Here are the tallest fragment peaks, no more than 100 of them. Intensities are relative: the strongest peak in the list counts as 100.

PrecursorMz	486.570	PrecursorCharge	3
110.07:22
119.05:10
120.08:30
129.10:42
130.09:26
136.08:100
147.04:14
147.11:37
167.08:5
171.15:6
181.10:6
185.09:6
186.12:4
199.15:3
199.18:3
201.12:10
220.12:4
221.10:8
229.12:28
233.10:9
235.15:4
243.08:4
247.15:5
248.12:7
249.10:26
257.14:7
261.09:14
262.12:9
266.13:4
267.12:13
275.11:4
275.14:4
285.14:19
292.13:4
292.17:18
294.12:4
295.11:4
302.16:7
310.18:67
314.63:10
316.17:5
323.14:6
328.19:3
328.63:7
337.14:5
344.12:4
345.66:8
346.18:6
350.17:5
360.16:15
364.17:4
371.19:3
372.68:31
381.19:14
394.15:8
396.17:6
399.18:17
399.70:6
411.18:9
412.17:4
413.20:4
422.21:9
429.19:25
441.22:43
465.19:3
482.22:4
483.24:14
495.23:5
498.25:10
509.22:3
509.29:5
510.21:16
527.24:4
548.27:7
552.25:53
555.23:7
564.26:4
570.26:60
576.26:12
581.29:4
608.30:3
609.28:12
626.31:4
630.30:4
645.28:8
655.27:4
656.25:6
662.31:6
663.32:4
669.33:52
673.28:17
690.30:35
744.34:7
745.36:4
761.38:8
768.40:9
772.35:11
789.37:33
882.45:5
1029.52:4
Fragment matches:
147.11,y1 +K
310.18,y2 +Y
441.22,y3 +M
570.26,y4 +E
669.33,y5 +V
768.40,y6 +V
882.45,y7 +N
1029.52,y8 +F
292.13,b2 +YQ
429.19,b3 +H
576.26,b4 +F
690.30,b5 +N
345.66,b5++
789.37,b6 +V
129.10,y1-H2O
130.09,y1-NH3
292.17,y2-H2O
552.25,y4-H2O
275.11,b2-NH3
411.18,b3-H2O
412.17,b3-NH3
673.28,b5-NH3
337.14,b5-NH3++
772.35,b6-NH3
548.27,a4
662.31,a5
761.38,a6
171.15,int VV-CO
199.15,int VV
201.12,int VE-CO
229.12,int VE
233.10,int EM-CO
243.08,int EM-H2O
257.14,int HF-CO
261.09,int EM
262.12,int FN
266.13,int QH
267.12,int MY-CO
285.14,int HF
295.11,int MY
328.19,int VVE
360.16,int VEM
399.18,int HFN
413.20,int QHF
498.25,int HFNV
527.24,int QHFN
110.07,immonium H
120.08,immonium F
136.08,immonium Y
Peptide: YQHFNVVEMYK [99%]
Mods: none | Molecular formula: C68H96N16O18S | Intensity explained: 72% | Backbone bonds with an ion: 9 of 10 | Organism: Homo sapiens | Residues the ladder does not order: Y1-Q2

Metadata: The sample was obtained from Homo sapiens. The fragments were produced by HCD.